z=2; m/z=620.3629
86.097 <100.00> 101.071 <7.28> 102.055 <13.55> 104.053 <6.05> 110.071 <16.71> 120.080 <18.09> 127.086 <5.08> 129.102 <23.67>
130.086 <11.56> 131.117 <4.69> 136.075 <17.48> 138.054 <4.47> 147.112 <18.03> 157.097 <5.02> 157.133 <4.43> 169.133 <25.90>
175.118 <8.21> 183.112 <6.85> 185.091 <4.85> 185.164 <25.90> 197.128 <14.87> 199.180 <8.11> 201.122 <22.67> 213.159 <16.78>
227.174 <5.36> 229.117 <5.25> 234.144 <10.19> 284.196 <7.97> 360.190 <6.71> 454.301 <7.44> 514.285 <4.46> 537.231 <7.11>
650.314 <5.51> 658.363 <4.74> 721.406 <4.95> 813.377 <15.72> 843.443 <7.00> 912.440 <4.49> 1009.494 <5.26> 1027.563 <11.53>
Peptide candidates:
- IVALNAHNFLK (prob. 0.99)
Modified residues: none
Share of listed intensity explained: 53%
Backbone bonds with an ion: 5 of 10
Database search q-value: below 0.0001
Source protein: rRNA 2'-O-methyltransferase fibrillarin (FBL, A0A671TUD9)
Organism: Sparus aurata
Measured neutral mass: 1238.711 Da
Residues whose order the peaks leave open: I1-V2, N5-A6, H7-L10
Marked peaks: 147.112 y(1) +K; 658.363 y(5); 843.443 y(7) +NA; 1027.563 y(9) +AL; 514.285 y(9)²⁺; 213.159 b(2) +IV; 284.196 b(3) +A; 129.102 y(1)-H2O; 130.086 y(1)-NH3; 185.164 a(2); 86.097 immonium L/I; 110.071 immonium H; 120.080 immonium F

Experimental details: The sample was sourced from Sparus aurata. Conditions of this sample: material: skin mucus; treatment: hypoxia. Digest: trypsin. What were the spectra measured on? Q Exactive.